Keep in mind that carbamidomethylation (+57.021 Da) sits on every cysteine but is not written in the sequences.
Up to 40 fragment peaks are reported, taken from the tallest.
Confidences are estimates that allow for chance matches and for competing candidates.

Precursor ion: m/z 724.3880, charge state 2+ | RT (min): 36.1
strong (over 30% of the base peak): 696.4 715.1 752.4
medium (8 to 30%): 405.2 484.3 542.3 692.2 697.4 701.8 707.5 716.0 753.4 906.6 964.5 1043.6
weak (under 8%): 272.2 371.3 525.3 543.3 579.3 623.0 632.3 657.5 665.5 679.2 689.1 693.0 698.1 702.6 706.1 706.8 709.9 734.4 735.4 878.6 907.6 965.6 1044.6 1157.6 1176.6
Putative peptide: no peptide assigned
Measured neutral mass: 1446.761 Da

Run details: The sample material stems from Staphylococcus aureus subsp. aureus str. Newman. Enzymatic digestion was performed using trypsin. The fragmentation method was CID. Fragment tolerance: 0.5 m/z.